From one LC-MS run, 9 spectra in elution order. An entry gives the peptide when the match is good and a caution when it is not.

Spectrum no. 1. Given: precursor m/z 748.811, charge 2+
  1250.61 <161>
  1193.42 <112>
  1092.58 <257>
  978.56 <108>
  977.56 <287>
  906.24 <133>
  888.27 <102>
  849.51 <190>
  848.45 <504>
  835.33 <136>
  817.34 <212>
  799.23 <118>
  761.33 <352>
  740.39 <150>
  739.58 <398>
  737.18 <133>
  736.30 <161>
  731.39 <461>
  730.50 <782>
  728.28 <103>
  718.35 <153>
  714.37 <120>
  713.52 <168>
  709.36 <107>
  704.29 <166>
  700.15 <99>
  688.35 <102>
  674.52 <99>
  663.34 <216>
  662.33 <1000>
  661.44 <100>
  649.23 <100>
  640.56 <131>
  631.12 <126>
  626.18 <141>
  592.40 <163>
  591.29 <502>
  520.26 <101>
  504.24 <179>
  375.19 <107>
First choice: MN[Deamidated]GTDESVASEAER
How sure: 95%
Other contenders: none
PTMs: deamidation on N2 | Elemental formula: C57H93N17O28S | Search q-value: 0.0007
Ion assignments:
mz,ion
662.33,y6
848.45,y8
591.29,y5
739.58,precursor-H2O^2
761.33,y7
977.56,y9
1092.58,y10
663.34,y6 13C
817.34,b8-H2O
849.51,y8 13C
504.24,y4
592.40,y5 13C
736.30,b7
1250.61,y12
718.35,b7-H2O
835.33,b8
906.24,b9
1193.42,b12 or y11
978.56,y9 13C
375.19,y3
888.27,b9-H2O
520.26,b5
649.23,b6

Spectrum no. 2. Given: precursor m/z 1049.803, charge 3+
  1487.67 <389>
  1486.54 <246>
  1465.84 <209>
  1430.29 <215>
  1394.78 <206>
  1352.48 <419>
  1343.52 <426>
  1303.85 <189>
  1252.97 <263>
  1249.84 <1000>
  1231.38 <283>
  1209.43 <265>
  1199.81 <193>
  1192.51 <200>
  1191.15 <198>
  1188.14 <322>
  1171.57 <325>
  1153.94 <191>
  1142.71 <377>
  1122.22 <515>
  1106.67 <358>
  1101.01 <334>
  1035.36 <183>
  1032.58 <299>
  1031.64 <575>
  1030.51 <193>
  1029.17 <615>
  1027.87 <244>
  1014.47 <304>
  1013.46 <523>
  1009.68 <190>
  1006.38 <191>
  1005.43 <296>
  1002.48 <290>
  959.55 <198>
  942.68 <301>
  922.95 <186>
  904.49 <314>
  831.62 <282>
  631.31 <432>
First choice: GNVNYQEVSVDSDGTYDEDDITVGLTQGR selected as M+1
How sure: 35%
Other contenders: GNVN[Deamidated]YQEVSVDSDGTYDEDDITVGLTQGR - 10%; GN[Deamidated]VNYQEVSVDSDGTYDEDDITVGLTQGR - 10%
Ion assignments for the leading candidate:
mz,ion
1249.84,b23-H2O^2
1029.17,y19^2
1122.22,y21^2
631.31,y6
1343.52,b25^2
1171.57,y22^2
904.49,b8
831.62,y8
1209.43,b22^2
1486.54,b28^2
1303.85,y12

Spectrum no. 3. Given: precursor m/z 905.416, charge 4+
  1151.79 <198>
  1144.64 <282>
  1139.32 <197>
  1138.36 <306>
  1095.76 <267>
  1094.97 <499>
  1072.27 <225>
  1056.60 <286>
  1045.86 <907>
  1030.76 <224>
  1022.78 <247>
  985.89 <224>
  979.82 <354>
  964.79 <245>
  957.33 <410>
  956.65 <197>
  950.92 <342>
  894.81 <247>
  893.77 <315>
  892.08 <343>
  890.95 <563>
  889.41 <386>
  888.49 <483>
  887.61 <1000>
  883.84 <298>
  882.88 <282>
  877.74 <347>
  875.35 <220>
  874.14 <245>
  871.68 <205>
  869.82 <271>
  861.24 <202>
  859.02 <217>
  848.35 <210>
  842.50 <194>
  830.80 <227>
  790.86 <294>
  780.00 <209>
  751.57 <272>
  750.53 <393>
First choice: IGVIDASDADVGGDGSVDDSLTTSEFTSGVSSSN[Deamidated]SIR
How sure: 35%
Other contenders: none
Ion assignments:
mz,ion
1056.60,b11
1072.27,b23-H2O^2
1030.76,b22^2
842.50,b9

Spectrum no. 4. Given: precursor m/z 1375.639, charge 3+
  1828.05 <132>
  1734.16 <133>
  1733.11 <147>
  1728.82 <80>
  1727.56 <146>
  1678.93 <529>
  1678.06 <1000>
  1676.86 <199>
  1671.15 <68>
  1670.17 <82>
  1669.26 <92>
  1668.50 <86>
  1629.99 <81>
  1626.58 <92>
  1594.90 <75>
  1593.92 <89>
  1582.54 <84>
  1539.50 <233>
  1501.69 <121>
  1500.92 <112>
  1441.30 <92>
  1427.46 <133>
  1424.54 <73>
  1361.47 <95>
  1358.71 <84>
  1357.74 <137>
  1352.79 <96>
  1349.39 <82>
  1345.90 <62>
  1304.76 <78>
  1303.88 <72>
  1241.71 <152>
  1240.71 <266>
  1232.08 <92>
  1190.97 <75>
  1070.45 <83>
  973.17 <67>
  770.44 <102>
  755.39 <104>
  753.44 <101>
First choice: LGGELSNVPASVFDEEPNADLGSVLTEAELEDAPHDDSGK selected as M+1
How sure: 40%
Other contenders: LGGELSNVPASVFDEEPN[Deamidated]ADLGSVLTEAELEDAPHDDSGK - 25%
Ion assignments for the leading candidate:
mz,ion
1678.06,y32^2
1240.71,y24^2
1727.56,y33^2
1427.46,y27^2
1828.05,y35^2
1500.92,y28^2
755.39,y7
770.44,b8
753.44,b8-NH3
1593.92,y30^2
1070.45,y10

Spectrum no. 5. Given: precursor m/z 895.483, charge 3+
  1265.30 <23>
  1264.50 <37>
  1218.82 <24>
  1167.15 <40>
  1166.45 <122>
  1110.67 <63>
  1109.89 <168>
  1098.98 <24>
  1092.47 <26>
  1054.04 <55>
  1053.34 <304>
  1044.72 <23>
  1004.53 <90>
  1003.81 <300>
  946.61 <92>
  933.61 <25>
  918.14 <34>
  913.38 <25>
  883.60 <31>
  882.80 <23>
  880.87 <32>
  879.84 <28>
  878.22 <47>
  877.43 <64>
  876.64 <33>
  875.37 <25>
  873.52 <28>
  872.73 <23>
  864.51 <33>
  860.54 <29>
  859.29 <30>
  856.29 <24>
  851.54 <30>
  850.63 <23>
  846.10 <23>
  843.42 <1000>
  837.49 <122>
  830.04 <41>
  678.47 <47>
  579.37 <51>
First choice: GVPVLLVN[Deamidated]GDTLSVTDRAEDIVSTGR
How sure: 45%
Other contenders: GVPVLLVNGDTLSVTDRAEDIVSTGR selected as M+1 - 45%
Either deamidation, or the instrument picked a heavier isotope.
Ion assignments for the leading candidate:
mz,ion
843.42,y24^3
1053.34,y20^2
1003.81,y19^2
1109.89,y21^2
1166.45,y22^2
946.61,y18^2
579.37,b6
678.47,b7
918.14,y17^2
850.63,b9

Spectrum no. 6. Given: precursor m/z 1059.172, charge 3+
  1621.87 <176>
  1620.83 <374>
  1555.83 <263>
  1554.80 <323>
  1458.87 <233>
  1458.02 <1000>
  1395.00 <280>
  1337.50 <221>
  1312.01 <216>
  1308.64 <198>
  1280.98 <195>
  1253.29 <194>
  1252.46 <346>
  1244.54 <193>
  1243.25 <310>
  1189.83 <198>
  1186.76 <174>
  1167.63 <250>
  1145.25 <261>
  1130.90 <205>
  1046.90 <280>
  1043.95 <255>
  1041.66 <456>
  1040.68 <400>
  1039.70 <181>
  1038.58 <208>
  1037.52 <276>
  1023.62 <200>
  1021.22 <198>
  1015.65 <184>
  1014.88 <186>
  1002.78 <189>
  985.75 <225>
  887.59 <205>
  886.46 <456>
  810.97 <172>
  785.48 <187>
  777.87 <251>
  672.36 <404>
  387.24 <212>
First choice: LM[Oxidation]PSDIRDWFEDVPDEDLVTLGIDPDR selected as M+1
How sure: 85%
Other contenders: none
PTMs: oxidation on M2 | Elemental formula: C139H212N34O49S | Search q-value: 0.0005
Ion assignments:
mz,ion
1458.02,y25^2
886.46,y8
672.36,y6
1620.83,b13
1252.46,b21^2
1554.80,y14
1395.00,b24^2
1555.83,y14 13C
1145.25,b19^2
777.87,y14^2
985.75,y9
1337.50,b23^2
387.24,y3
887.59,y8 13C
1021.22,y26^3
1280.98,b22^2
785.48,y7
1621.87,b13 13C
1186.76,b20-H2O^2
810.97,b13^2

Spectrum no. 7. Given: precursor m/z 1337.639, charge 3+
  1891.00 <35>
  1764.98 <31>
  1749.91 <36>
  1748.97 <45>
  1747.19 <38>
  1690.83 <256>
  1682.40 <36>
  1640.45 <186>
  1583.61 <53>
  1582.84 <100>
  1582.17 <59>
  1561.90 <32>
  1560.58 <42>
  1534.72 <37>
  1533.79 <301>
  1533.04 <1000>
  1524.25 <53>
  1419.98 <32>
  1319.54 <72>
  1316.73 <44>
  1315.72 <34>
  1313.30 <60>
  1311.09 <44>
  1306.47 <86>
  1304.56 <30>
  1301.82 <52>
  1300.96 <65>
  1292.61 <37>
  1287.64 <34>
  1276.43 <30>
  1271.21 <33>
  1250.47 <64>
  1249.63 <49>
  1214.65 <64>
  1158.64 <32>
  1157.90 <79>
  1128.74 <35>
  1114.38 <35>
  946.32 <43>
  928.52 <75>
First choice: TEDGDLTDVPEGAVLALSSEFDGEFDGDADKLAGIVDAR selected as M+1
How sure: 90%
Other contenders: none
PTMs: none | Elemental formula: C171H265N43O68 | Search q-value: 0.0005
Ion assignments:
mz,ion
1533.04,y30^2
1306.47,y25^2
1157.90,y22^2
928.52,b9-H2O
1300.96,y13
1301.82,y13 13C
1249.63,y24^2
1748.97,y17
946.32,b9
1747.19,y34^2
1749.91,y17 13C
1114.38,y21^2
1128.74,y11
1419.98,y28^2

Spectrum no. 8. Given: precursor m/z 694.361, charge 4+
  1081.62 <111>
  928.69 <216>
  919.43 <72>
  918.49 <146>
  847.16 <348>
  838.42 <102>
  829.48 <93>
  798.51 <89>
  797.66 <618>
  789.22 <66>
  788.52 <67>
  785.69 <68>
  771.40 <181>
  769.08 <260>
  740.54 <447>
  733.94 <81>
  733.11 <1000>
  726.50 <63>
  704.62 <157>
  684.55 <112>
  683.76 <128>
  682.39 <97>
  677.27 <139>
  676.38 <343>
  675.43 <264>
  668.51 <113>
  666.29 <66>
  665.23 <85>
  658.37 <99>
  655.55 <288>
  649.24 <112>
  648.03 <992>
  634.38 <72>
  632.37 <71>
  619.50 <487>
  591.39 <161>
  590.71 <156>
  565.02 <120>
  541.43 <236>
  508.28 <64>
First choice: RDEAGELFYVEGIGDDVHGVTLLLR selected as M+1
How sure: 90%
Other contenders: none
PTMs: none | Elemental formula: C123H193N33O40 | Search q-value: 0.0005
Ion assignments:
mz,ion
733.11,y14^2
648.03,y12^2
797.66,y15^2
619.50,y17^3 or y11^2
740.54,b13^2
847.16,y16^2
655.55,b11^2
769.08,b14^2
541.43,b9^2
928.69,y17^2
771.40,b7 or y7
704.62,y13^2
918.49,b8
683.76,b12^2
668.51,b18^3 or y18^3
1081.62,b9
658.37,b6
919.43,b8 13C
788.52,y15-H2O^2

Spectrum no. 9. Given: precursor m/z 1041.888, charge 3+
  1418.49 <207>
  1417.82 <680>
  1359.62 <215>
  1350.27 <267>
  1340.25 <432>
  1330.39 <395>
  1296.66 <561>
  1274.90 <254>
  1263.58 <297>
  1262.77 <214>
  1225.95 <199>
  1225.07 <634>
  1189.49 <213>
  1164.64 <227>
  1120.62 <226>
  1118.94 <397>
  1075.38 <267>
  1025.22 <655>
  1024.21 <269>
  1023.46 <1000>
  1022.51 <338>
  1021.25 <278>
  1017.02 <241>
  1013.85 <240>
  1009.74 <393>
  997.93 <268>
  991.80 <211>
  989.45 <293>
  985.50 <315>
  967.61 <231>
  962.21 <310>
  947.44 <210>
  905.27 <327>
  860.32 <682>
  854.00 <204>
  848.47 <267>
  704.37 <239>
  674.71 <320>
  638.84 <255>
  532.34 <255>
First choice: GILYVDEVNLLDDHLVDLLLDAAASGVNR selected as M+1
How sure: 80%
Other contenders: none
Ion assignments:
mz,ion
860.32,y9
1417.82,b27^2
1225.07,b22^2
1296.66,b24^2
905.27,b16^2
532.34,y5
1189.49,b21^2
947.44,y18^2 or y26^3

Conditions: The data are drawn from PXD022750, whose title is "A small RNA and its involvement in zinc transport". Origin (species): Haloferax volcanii. Sample details: strain: H66; genotype: wild type; material: cells; extract: cytosolic fraction; medium: Hv-Ca medium with uracil; time: exponential phase (OD650 0.6-0.74). Proteins were cut into peptides with trypsin. Mass spectrometer: LTQ Orbitrap Velos. Fragmentation method: CID. Fragment masses are of low resolution, good to about 0.5 m/z.